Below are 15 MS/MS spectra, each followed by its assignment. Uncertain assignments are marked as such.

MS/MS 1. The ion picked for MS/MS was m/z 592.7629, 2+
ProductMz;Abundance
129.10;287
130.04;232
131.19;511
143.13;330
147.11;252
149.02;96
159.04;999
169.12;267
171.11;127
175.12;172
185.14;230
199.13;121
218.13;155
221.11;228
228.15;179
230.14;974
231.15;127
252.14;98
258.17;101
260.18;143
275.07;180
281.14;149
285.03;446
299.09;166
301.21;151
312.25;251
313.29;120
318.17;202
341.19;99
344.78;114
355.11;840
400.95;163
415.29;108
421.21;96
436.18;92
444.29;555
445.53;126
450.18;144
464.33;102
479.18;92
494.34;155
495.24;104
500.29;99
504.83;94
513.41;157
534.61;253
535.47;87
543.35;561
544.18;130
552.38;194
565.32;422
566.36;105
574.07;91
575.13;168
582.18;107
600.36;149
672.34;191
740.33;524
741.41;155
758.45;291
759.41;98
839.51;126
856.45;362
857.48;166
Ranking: {"SAAVSASS(+79.97)PEAK": 0.75, "SAAVSAS(+79.97)SPEAK": 0.20, "SAAVS(+79.97)ASSPEAK": 0.05}
Protein: DNA mismatch repair protein Msh6 (Msh6, P54276)
Peaks accounted for under the best match: 147.11 (y1), 218.13 (y2), 444.29 (y4), 856.45 (y8), 159.04 (b2), 230.14 (b3), 129.10 (y1-H2O), 600.36 (y6-H3PO4), 758.45 (y8-H3PO4), 740.33 (b9-H3PO4), 131.19 (a2), 301.21 (a4), 543.35 (precursor-H3PO4++), 741.41 (b9-H3PO4 isotope), 759.41 (y8-H3PO4 isotope)

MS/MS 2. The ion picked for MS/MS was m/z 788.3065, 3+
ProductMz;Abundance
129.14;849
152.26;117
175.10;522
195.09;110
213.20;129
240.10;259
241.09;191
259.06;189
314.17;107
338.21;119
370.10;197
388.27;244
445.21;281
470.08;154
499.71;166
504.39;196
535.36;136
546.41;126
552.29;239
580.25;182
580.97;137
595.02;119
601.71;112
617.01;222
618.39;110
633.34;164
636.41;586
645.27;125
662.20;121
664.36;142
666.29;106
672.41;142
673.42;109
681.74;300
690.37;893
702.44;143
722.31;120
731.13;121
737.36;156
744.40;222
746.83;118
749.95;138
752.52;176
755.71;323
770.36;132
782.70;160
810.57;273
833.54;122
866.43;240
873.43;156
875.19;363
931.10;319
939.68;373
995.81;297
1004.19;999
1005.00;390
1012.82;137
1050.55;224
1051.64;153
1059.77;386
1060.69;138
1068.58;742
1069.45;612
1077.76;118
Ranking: {"KEEEEEEEENRMS(+79.97)EEAER via the M+1 peak": 0.98}
Modifications: phosphorylation on S13 | Elemental formula: C88H141N26O46PS | Calculated mass: 2360.8952 Da | Backbone bonds with an ion: 6 of 17 | Protein: Protein FAM177A1 (Fam177a1, Q8BR63)
Peaks accounted for: 175.10 (y1), 504.39 (y4), 633.34 (y5), 931.10 (y7), 601.71 (y9++), 645.27 (b5), 552.29 (y9-H3PO4++), 810.57 (y13-H3PO4++), 939.68 (y15-H3PO4++), 1004.19 (y16-H3PO4++), 1068.58 (y17-H3PO4++), 240.10 (b2-H2O), 370.10 (b3-NH3), 702.44 (y6-H3PO4 or y16+++), 755.71 (precursor-H3PO4+++)

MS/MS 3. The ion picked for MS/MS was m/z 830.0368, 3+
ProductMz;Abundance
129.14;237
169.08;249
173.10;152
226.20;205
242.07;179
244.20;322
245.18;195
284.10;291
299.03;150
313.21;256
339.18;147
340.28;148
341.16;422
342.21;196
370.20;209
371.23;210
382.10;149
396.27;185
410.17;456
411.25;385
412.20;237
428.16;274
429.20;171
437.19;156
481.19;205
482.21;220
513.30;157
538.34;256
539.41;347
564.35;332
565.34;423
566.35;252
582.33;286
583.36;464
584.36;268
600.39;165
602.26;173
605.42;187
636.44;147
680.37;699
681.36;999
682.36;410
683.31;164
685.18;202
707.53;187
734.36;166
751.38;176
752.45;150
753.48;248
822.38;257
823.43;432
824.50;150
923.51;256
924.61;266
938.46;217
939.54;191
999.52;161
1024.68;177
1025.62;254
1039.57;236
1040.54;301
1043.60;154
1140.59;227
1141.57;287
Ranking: none found

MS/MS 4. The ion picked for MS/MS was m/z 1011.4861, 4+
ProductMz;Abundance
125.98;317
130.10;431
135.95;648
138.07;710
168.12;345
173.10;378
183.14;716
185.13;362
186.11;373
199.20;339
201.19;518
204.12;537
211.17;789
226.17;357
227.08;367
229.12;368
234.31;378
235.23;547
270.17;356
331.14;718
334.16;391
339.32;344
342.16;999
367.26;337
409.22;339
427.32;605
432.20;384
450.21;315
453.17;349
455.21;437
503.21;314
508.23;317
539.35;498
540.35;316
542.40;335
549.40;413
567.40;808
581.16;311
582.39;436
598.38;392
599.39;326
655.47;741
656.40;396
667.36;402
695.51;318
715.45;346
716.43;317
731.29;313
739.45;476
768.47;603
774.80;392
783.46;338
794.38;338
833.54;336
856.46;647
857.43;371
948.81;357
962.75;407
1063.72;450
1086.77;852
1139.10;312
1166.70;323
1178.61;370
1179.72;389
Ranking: unidentified

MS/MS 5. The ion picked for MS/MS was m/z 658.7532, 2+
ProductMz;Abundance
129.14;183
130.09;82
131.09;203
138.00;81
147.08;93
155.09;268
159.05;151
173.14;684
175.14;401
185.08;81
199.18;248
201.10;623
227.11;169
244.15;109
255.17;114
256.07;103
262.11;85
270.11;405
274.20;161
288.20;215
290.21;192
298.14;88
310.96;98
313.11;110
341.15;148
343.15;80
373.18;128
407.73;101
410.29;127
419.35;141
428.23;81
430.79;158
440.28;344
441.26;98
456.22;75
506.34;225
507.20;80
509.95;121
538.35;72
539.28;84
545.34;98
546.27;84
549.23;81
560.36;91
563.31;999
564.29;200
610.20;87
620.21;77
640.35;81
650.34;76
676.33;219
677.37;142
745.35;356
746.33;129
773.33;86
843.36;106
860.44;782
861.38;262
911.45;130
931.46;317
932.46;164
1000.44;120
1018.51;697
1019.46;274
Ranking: {"AESADS(+79.97)LGSEDR": 0.99}
Modifications: phosphorylation on S6 | Elemental formula: C47H78N15O27P | Calculated mass: 1315.4929 Da | Backbone bonds with an ion: 9 of 11 | Protein: Anillin (Anln, Q8K298)
Peaks accounted for: 175.14 (y1), 290.21 (y2), 419.35 (y3), 506.34 (y4), 563.31 (y5), 676.33 (y6), 843.36 (y7), 201.10 (b2), 288.20 (b3), 745.35 (y7-H3PO4), 860.44 (y8-H3PO4), 931.46 (y9-H3PO4), 1018.51 (y10-H3PO4), 509.95 (y10-H3PO4++), 270.11 (b3-H2O), 341.15 (b4-H2O), 456.22 (b5-H2O), 173.14 (a2), 507.20 (y4 isotope), 564.29 (y5 isotope), 746.33 (y7-H3PO4 isotope), 861.38 (y8-H3PO4 isotope), 932.46 (y9-H3PO4 isotope), 1019.46 (y10-H3PO4 isotope)

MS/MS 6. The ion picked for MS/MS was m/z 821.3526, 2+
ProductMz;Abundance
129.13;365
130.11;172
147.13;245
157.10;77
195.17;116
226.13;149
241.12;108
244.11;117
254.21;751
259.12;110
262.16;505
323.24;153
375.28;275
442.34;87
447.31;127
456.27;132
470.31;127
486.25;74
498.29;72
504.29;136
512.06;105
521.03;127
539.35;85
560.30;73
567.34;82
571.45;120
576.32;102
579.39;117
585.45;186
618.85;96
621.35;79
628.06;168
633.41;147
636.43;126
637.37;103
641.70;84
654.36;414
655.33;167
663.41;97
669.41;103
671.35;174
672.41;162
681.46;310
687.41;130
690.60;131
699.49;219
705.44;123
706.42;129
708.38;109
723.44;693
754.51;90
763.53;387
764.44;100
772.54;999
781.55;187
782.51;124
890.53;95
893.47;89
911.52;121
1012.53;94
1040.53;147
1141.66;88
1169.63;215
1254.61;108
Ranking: {"RPSES(+79.97)DKEEELDK": 0.85, "RPS(+79.97)ESDKEEELDK": 0.15}
Modifications: phosphorylation on S5 | Elemental formula: C63H105N18O31P | Calculated mass: 1640.6931 Da | Backbone bonds with an ion: 8 of 12 | Protein: A-kinase anchor protein 12 (Akap12, Q9WTQ5)
Peaks accounted for under the best match: 147.13 (y1), 262.16 (y2), 375.28 (y3), 504.29 (y4), 633.41 (y5), 890.53 (y7), 254.21 (b2), 470.31 (b4), 244.11 (y2-H2O), 486.25 (y4-H2O), 323.24 (b3-H2O), 539.35 (b5-H3PO4), 654.36 (b6-H3PO4), 911.52 (b8-H3PO4), 456.27 (b8-H3PO4++), 1040.53 (b9-H3PO4), 1169.63 (b10-H3PO4), 585.45 (b10-H3PO4++), 699.49 (b12-H3PO4++), 129.13 (a1), 226.13 (a2), 442.34 (a4), 772.54 (precursor-H3PO4++), 655.33 (b6-H3PO4 isotope)

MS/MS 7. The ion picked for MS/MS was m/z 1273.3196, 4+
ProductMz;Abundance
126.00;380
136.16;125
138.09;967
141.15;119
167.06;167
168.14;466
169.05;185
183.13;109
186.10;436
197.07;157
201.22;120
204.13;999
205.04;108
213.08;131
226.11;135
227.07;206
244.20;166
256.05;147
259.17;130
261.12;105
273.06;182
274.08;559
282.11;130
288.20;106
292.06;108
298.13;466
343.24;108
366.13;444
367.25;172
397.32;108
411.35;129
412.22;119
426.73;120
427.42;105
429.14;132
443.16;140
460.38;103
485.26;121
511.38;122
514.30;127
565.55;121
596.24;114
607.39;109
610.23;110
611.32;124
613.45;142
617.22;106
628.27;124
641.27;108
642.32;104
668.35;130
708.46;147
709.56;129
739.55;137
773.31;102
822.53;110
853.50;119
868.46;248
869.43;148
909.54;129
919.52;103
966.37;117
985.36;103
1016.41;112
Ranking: none found

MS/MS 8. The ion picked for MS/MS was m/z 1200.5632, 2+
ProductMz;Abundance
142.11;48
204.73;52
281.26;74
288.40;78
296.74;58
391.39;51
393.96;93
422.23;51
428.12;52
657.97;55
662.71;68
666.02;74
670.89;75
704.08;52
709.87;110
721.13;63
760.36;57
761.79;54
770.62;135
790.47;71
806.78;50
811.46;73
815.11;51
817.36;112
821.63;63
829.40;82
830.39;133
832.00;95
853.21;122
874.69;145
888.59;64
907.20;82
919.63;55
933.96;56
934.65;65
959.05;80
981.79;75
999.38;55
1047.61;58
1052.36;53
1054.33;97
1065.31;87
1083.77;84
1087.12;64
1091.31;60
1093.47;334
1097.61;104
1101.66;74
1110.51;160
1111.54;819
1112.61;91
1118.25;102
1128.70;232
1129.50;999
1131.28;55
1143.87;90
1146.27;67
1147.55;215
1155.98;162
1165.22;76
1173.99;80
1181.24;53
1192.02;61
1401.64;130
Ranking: no reliable match

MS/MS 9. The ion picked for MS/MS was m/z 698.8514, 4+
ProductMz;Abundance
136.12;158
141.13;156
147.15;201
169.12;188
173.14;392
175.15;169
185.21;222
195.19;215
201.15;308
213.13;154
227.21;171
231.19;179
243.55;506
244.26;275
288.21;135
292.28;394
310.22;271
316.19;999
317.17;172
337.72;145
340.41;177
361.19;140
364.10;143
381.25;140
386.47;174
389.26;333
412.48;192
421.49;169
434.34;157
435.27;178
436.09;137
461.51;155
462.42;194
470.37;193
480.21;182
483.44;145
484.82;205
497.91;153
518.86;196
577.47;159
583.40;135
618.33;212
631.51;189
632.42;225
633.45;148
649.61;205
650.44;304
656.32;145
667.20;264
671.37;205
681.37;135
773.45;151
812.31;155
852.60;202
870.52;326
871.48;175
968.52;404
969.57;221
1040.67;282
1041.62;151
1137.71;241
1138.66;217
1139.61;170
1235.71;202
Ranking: no confident match

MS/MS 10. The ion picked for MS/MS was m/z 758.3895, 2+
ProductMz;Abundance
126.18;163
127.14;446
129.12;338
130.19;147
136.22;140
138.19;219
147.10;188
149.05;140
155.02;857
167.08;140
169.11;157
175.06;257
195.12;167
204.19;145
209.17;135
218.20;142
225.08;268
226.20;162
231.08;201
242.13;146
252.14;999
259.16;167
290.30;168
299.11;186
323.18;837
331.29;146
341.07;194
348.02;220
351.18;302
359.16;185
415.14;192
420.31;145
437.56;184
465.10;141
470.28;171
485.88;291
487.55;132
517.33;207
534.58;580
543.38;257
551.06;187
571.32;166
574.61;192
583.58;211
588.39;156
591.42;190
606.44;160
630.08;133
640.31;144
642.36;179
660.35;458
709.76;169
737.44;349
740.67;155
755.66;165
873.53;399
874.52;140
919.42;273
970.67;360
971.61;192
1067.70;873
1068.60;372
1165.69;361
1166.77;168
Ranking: {"GPPVPPPPKHT(+79.97)PSK": 0.98}
Modifications: phosphorylation on T11 | Elemental formula: C67H107N18O20P | Calculated mass: 1514.7647 Da | Backbone bonds with an ion: 6 of 13 | Protein: Myc box-dependent-interacting protein 1 (Bin1, O08539)
Peaks accounted for: 147.10 (y1), 331.29 (y3), 1165.69 (y10), 583.58 (y10++), 155.02 (b2), 252.14 (b3), 351.18 (b4), 642.36 (b7), 129.12 (y1-H2O), 873.53 (y8-H3PO4), 970.67 (y9-H3PO4), 1067.70 (y10-H3PO4), 127.14 (a2), 323.18 (a4), 420.31 (a5), 517.33 (a6), 534.58 (y10-H3PO4++ or y9++)

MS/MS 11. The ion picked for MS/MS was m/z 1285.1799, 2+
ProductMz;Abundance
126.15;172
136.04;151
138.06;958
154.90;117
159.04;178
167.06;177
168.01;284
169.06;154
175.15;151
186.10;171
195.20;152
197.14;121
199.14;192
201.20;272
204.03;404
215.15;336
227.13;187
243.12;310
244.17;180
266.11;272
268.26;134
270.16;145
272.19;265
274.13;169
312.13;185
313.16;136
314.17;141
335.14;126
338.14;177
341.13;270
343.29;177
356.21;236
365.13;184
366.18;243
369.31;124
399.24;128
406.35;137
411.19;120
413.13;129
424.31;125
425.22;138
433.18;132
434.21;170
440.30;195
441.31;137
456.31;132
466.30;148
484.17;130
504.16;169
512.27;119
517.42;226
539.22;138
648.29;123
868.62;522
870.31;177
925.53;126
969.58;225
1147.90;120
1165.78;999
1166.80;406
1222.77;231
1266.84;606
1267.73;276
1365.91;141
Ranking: no reliable match

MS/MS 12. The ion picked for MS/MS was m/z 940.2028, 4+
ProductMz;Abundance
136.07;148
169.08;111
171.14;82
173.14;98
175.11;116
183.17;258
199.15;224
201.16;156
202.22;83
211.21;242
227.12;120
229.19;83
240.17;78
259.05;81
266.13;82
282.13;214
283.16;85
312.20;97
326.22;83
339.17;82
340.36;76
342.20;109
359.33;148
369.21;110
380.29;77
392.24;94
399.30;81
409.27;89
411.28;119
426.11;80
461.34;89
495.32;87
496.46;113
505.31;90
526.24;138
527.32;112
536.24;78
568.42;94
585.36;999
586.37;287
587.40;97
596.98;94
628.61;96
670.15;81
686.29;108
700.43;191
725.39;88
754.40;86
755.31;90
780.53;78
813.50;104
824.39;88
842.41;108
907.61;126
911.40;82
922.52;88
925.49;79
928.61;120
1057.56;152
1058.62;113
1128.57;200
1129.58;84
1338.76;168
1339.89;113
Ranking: no peptide assigned

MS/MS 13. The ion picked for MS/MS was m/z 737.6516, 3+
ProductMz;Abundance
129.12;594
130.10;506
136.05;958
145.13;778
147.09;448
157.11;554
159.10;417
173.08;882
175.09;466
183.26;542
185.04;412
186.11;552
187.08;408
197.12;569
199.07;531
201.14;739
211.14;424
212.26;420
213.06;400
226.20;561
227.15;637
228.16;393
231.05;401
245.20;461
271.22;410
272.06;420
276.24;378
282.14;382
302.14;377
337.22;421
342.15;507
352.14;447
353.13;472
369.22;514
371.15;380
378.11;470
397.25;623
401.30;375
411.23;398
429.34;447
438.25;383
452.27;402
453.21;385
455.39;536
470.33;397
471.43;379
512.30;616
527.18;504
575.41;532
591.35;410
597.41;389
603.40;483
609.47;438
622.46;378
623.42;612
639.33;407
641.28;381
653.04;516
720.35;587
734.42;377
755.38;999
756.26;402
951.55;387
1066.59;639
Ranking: no reliable match

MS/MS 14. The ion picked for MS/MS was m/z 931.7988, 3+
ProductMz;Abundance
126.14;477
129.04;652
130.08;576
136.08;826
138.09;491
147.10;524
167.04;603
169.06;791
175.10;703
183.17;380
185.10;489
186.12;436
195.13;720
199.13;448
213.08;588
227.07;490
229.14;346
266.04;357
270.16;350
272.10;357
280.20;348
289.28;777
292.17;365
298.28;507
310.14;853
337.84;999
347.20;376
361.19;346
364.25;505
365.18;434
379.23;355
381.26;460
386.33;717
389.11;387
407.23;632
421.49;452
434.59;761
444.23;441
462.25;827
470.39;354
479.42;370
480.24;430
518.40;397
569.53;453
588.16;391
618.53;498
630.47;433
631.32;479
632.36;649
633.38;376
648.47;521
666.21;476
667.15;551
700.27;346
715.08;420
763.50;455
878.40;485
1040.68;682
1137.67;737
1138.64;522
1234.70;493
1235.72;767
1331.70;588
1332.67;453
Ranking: not identified

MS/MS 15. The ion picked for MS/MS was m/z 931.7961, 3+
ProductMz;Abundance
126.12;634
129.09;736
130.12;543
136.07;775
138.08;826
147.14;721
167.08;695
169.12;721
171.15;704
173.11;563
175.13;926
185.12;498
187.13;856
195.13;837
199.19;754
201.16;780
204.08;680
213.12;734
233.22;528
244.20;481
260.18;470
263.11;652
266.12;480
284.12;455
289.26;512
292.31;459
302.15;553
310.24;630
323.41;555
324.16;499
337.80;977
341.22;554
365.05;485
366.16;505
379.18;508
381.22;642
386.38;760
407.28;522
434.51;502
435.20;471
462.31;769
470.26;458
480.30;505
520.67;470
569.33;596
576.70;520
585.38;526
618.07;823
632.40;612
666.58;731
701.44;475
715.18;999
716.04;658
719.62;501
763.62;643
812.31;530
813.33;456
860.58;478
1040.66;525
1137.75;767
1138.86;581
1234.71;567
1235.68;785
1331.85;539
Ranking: not identified

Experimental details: The sample analysed here came from Mus musculus. MS/MS acquired on Orbitrap Fusion Lumos. Fragment tolerance: 0.5 m/z.